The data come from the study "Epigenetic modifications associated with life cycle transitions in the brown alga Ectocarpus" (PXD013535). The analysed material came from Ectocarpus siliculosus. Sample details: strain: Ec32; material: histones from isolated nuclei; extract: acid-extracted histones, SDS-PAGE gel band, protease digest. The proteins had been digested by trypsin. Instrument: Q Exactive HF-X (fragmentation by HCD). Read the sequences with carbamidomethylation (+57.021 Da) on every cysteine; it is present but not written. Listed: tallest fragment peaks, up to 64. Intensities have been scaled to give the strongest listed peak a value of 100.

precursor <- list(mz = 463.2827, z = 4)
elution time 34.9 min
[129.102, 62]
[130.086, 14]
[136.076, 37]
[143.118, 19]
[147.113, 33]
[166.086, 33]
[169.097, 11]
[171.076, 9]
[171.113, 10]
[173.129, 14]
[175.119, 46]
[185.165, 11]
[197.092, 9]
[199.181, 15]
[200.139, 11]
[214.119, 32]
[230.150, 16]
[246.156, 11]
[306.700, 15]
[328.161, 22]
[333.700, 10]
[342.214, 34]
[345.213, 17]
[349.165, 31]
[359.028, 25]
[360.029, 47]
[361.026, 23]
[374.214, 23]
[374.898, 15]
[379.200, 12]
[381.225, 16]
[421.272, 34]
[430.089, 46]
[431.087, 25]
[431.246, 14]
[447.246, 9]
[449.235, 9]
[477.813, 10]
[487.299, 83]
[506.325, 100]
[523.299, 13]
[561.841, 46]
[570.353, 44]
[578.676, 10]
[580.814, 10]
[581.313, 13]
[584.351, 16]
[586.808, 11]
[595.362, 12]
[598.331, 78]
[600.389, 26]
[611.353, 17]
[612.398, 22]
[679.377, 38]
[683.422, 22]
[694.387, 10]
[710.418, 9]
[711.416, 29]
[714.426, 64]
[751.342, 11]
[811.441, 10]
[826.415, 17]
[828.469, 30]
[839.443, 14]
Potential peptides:
#1 VLRDNIQGITKPAIRR - 99%
Molecular formula: C80H144N28O22 | Mass error: +0.4 ppm | Backbone bonds with an ion: 8 of 15 | Precursor neutral mass: 1849.102 Da
Annotation:
y1: 175.119
a2: 185.165
y5^2: 306.700
y7^2: 421.272
y8^2: 477.813
y9^2: 506.325
y10-17^2: 561.841
y10^2: 570.353
y15^3: 584.351
y5-17: 595.362
b5: 598.331
b11-17^2: 611.353
y5: 612.398
a6: 683.422
b6-17: 694.387
b6: 711.416
Probably mixed in: VNNILQAR [z=2] - b2 214.119, y2 246.156, b3 328.161, y3 374.214, y4 487.299, y6 714.426, y7 828.469